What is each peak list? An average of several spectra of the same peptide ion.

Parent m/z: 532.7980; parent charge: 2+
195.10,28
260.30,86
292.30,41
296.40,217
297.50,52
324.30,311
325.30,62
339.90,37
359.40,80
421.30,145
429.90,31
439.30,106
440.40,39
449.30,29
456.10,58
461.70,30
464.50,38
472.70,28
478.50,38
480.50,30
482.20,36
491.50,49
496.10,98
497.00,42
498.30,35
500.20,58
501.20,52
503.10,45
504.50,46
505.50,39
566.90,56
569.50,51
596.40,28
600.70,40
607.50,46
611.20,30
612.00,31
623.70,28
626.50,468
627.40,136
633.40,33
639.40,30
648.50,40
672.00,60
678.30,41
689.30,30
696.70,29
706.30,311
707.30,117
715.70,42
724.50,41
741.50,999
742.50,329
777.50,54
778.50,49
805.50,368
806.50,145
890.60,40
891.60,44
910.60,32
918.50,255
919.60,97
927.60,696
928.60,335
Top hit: HWDGPIVLK 0.99
Share of listed intensity explained: 77%
Cleavages seen: 7 of 8
Ions assigned: 260.30 (y2) | 296.40 (a2) | 324.30 (b2) | 359.40 (y3) | 421.30 (b3-H2O) | 439.30 (b3) | 440.40 (b3 iso1) | 496.10 (b4) | 497.00 (b4 iso1) | 569.50 (y5) | 626.50 (y6) | 627.40 (y6 iso1) | 706.30 (b6) | 707.30 (b6 iso1) | 724.50 (y7-NH3) | 741.50 (y7) | 742.50 (y7 iso1) | 805.50 (b7) | 806.50 (b7 iso1) | 910.60 (y8-NH3) | 918.50 (b8) | 919.60 (b8 iso1) | 927.60 (y8) | 928.60 (y8 iso1)

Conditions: Sample source (organism): Schizosaccharomyces pombe. Ion dissociation was performed by CID. MS2 resolution: low (0.5 m/z tolerance).